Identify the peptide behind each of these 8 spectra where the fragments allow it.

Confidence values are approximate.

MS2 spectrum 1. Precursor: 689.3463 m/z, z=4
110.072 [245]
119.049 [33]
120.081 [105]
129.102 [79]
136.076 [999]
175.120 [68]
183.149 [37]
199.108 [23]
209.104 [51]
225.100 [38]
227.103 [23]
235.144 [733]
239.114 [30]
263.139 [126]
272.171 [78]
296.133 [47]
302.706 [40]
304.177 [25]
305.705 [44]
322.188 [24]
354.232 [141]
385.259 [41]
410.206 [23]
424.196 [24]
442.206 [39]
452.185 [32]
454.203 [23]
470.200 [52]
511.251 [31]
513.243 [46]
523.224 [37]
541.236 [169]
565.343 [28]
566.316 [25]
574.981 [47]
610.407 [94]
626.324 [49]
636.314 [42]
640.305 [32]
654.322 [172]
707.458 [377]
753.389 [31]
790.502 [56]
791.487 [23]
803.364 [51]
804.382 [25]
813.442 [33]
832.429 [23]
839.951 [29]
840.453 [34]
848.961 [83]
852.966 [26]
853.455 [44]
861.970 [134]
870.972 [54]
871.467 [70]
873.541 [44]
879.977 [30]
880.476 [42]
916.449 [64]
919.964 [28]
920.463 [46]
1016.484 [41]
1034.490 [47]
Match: YVSGTSHALPPTNTHTTTT[+79.9663]PPKLPR
Confidence: 0.45
Other contenders: YVSGTSHALPPT[+79.9663]NTHTTTTPPKLPR 0.10; YVSGTSHALPPTNTHT[+79.9663]TTTPPKLPR 0.10; YVSGTSHALPPTNT[+79.9663]HTTTTPPKLPR 0.10
Peak assignments (first sequence): 175.120 -> y1 | 272.171 -> y2 | 385.259 -> y3 | 610.407 -> y5 | 305.705 -> y5++ | 707.458 -> y6 | 354.232 -> y6++ | 919.964 -> y16++ | 263.139 -> b2 | 803.364 -> b8 | 916.449 -> b9 | 790.502 -> y7-H3PO4 | 870.972 -> y16-H3PO4++ | 654.322 -> b13-H2O++ | 235.144 -> a2 | 199.108 -> int. PT | 209.104 -> int. HA | 225.100 -> int. SH | 239.114 -> int. TH | 296.133 -> int. SHA | 322.188 -> int. HAL | 410.206 -> int. PPTN | 454.203 -> int. TNTH | 511.251 -> int. PPTNT | 110.072 -> imm. H | 136.076 -> imm. Y | 871.467 -> y16-H3PO4++ isotope | 920.463 -> y16++ isotope

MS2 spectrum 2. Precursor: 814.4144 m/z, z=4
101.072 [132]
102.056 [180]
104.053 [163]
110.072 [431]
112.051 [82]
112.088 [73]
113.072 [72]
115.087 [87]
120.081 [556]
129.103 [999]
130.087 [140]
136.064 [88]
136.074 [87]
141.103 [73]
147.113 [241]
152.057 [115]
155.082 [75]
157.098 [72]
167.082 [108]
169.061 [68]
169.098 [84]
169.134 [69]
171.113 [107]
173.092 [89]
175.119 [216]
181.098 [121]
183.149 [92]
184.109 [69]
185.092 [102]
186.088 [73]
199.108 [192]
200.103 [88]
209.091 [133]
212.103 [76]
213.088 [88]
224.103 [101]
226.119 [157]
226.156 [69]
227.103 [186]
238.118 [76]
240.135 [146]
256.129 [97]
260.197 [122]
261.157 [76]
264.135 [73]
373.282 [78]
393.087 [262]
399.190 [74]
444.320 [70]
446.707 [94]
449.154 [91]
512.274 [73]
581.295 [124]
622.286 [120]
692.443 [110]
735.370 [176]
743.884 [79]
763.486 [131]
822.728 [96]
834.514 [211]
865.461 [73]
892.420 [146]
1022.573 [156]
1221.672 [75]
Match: ATS[+79.9663]PTAELPTTGVEEEKLVAQGMAATFALLK
Confidence: 0.55
Other contenders: ATSPT[+79.9663]AELPTTGVEEEKLVAQGMAATFALLK 0.15; ATSPTAELPT[+79.9663]TGVEEEKLVAQGMAATFALLK 0.10; ATSPTAELPTT[+79.9663]GVEEEKLVAQGMAATFALLK 0.10
Peak assignments (first sequence): 147.113 -> y1 | 260.197 -> y2 | 373.282 -> y3 | 444.320 -> y4 | 692.443 -> y6 | 763.486 -> y7 | 834.514 -> y8 | 1022.573 -> y10 | 1221.672 -> y12 | 173.092 -> b2 | 129.103 -> y1-H2O | 130.087 -> y1-NH3 | 155.082 -> b2-H2O | 399.190 -> int. PTAE | 512.274 -> int. PTAEL | 101.072 -> imm. Q | 102.056 -> imm. E | 104.053 -> imm. M | 120.081 -> imm. F

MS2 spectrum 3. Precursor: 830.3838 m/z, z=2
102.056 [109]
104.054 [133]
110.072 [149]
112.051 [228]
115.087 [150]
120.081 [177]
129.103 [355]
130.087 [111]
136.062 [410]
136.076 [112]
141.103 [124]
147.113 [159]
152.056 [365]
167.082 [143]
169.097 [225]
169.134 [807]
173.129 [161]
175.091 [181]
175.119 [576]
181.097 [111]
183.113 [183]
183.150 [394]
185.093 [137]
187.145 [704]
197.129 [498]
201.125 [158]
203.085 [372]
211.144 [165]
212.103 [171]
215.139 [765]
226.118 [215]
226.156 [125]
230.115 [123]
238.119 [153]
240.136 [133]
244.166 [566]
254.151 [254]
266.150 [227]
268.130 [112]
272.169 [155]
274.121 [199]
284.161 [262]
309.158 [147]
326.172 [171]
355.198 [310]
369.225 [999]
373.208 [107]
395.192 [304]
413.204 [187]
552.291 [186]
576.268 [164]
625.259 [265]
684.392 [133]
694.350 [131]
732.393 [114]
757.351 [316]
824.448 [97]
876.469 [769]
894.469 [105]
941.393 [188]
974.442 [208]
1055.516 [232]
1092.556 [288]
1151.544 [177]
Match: MAAPVSEPNLGGS[+79.9663]PPR
Confidence: 0.99
Other contenders: none in contention
Elemental formula: C67H111N20O25PS
Share of listed intensity explained: 32%
Peak assignments: 175.119 -> y1 | 272.169 -> y2 | 369.225 -> y3 | 974.442 -> y9 | 203.085 -> b2 | 274.121 -> b3 | 552.291 -> y6-H3PO4 | 876.469 -> y9-H3PO4 | 1092.556 -> y11-H3PO4 | 175.091 -> a2 | 240.136 -> int. AAP | 266.150 -> int. PVS-H2O | 284.161 -> int. PVS | 355.198 -> int. APVS | 413.204 -> int. PVSE | 102.056 -> imm. E | 104.054 -> imm. M

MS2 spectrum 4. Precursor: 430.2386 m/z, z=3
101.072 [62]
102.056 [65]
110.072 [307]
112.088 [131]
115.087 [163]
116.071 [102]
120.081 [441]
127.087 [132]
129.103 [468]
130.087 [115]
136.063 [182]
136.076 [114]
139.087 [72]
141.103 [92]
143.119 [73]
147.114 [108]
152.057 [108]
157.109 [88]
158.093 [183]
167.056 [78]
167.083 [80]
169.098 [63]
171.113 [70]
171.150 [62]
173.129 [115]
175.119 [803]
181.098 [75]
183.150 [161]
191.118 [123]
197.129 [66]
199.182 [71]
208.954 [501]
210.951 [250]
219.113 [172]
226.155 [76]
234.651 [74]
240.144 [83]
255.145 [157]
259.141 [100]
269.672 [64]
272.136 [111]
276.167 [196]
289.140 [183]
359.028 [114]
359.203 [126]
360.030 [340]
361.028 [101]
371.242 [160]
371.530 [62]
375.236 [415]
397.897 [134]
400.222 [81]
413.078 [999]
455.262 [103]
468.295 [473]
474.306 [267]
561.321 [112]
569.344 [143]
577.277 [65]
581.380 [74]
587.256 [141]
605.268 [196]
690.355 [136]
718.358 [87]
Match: KSTT[+79.9663]PILPPVR
Confidence: 0.65
Other contenders: KS[+79.9663]TTPILPPVR 0.15; KST[+79.9663]TPILPPVR 0.15
Peak assignments (first sequence): 175.119 -> y1 | 371.242 -> y3 | 468.295 -> y4 | 234.651 -> y4++ | 581.380 -> y5 | 157.109 -> y1-H2O | 158.093 -> y1-NH3 | 400.222 -> b4-H3PO4 | 112.088 -> imm. R-NH3

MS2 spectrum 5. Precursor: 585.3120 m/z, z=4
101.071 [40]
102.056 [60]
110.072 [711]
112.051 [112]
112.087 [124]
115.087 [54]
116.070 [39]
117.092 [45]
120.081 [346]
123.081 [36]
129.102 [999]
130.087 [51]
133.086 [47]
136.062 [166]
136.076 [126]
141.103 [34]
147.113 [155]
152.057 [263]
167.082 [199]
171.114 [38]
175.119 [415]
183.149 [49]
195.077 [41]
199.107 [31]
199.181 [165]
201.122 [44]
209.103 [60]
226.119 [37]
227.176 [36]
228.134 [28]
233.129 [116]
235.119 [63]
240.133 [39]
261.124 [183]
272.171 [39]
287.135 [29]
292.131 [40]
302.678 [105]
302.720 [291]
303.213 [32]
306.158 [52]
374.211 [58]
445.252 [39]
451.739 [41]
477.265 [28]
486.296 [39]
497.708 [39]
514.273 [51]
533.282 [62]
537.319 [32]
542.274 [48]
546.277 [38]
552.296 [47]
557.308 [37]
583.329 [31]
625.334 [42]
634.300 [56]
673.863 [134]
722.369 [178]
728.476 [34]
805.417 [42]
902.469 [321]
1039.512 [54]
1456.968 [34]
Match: LLKPYLPS[+79.9663]PPLHPSEQASKR
Confidence: 0.90
Other contenders: LLKPY[+79.9663]LPSPPLHPSEQASKR 0.05
Elemental formula: C104H169N28O31P
Share of listed intensity explained: 34%
Peak assignments (first sequence): 175.119 -> y1 | 303.213 -> y2 | 240.133 -> y6+++ | 805.417 -> y7 | 902.469 -> y8 | 451.739 -> y8++ | 625.334 -> y11++ | 673.863 -> y12++ | 227.176 -> b2 | 728.476 -> b6 | 199.181 -> a2 | 287.135 -> int. QAS | 101.071 -> imm. Q | 102.056 -> imm. E | 110.072 -> imm. H | 112.087 -> imm. R-NH3 | 136.076 -> imm. Y

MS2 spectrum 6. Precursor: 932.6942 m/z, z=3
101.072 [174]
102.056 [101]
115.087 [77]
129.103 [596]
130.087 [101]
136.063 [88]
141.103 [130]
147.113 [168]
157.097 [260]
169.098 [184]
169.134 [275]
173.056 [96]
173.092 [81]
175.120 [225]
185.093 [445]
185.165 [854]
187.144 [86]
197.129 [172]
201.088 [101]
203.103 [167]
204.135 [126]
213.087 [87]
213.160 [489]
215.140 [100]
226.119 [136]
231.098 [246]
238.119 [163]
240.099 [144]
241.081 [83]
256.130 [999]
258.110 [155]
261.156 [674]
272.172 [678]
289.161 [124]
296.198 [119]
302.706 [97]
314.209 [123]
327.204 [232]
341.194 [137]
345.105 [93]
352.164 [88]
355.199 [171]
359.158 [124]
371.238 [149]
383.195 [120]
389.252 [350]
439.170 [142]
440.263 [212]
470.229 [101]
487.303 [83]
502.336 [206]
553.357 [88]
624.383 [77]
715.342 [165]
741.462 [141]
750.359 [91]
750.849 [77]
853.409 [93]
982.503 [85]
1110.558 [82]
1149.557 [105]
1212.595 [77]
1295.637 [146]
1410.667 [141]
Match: VLTEQEGDGDGDGDGDS[+79.9663]DDGS[+79.9663]IIKGGK
Confidence: 0.90
Other contenders: none in contention
Elemental formula: C104H168N30O56P2
Share of listed intensity explained: 37%
Peak assignments: 147.113 -> y1 | 204.135 -> y2 | 261.156 -> y3 | 389.252 -> y4 | 502.336 -> y5 | 213.160 -> b2 | 314.209 -> b3 | 129.103 -> y1-H2O | 130.087 -> y1-NH3 | 741.462 -> y8-H3PO4 | 371.238 -> y8-H3PO4++ | 296.198 -> b3-H2O | 185.165 -> a2 | 345.105 -> int. GDGD | 359.158 -> int. TEQ | 101.072 -> imm. Q | 102.056 -> imm. E

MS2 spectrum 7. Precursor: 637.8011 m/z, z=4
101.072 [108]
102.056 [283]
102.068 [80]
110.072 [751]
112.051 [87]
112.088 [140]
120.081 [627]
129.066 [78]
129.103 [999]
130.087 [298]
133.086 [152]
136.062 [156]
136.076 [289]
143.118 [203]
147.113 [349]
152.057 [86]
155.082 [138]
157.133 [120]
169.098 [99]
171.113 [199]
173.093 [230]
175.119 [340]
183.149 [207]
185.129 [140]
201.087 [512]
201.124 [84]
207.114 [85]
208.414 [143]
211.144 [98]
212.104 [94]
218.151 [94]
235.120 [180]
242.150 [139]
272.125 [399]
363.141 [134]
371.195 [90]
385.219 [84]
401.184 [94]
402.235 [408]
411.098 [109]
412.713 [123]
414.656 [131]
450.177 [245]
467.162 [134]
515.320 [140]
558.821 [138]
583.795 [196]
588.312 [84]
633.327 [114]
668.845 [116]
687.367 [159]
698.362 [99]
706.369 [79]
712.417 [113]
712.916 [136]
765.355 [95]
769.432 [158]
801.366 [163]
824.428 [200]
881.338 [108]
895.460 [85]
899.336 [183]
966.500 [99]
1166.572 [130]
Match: EHHS[+79.9663]TVGAIAEAVAEAAHGDLPGTK
Confidence: 0.75
Other contenders: EHHST[+79.9663]VGAIAEAVAEAAHGDLPGTK 0.25
Peak assignments (first sequence): 147.113 -> y1 | 402.235 -> y4 | 515.320 -> y5 | 687.367 -> y7 | 824.428 -> y8 | 412.713 -> y8++ | 895.460 -> y9 | 966.500 -> y10 | 1166.572 -> y12 | 583.795 -> y12++ | 633.327 -> y13++ | 668.845 -> y14++ | 414.656 -> b7++ | 899.336 -> b8 | 450.177 -> b8++ | 801.366 -> b24+++ | 129.103 -> y1-H2O | 130.087 -> y1-NH3 | 881.338 -> b8-H2O | 401.184 -> b8-H3PO4++ | 102.056 -> a1 | 242.150 -> int. GAI | 272.125 -> int. AEA | 371.195 -> int. AEAV | 110.072 -> imm. H

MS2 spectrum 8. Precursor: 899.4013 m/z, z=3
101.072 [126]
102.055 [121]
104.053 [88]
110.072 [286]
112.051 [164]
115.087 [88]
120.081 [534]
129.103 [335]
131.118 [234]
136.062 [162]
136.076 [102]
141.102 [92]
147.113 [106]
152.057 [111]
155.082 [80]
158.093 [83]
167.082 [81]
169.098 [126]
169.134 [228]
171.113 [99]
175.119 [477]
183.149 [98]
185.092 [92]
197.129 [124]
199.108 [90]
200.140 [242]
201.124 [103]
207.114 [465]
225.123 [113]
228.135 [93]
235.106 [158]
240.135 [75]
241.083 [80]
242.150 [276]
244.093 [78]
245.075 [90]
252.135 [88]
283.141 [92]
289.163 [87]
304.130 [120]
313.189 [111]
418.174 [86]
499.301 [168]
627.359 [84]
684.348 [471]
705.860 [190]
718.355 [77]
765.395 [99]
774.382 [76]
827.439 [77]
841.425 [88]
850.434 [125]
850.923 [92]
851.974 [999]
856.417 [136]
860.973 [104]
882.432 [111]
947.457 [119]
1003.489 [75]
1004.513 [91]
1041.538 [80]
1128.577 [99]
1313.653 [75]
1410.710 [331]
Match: SFSNSS[+79.9663]IMSQHPGQSGQTQQGPGLR
Confidence: 0.30
Other contenders: SFS[+79.9663]NSSIMSQHPGQSGQTQQGPGLR 0.25; SFSNS[+79.9663]SIMSQHPGQSGQTQQGPGLR 0.25; S[+79.9663]FSNSSIMSQHPGQSGQTQQGPGLR 0.05
Peak assignments (first sequence): 175.119 -> y1 | 499.301 -> y5 | 627.359 -> y6 | 1041.538 -> y10 | 1128.577 -> y11 | 1313.653 -> y13 | 1410.710 -> y14 | 705.860 -> y14++ | 774.382 -> y15++ | 947.457 -> y18++ | 235.106 -> b2 | 158.093 -> y1-NH3 | 765.395 -> y15-H2O++ | 304.130 -> b3-H2O | 418.174 -> b4-H2O | 207.114 -> a2 | 283.141 -> int. PGQ | 101.072 -> imm. Q | 104.053 -> imm. M | 110.072 -> imm. H | 120.081 -> imm. F

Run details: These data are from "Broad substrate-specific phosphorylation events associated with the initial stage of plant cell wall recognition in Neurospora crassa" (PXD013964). organism=Neurospora crassa. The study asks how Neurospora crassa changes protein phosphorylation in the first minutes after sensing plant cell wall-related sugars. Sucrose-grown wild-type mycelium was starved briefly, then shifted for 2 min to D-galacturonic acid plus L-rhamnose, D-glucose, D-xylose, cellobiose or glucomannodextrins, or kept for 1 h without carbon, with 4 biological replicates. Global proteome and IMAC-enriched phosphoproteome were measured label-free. The protease here was trypsin. Tandem mass spectra were obtained on Q Exactive.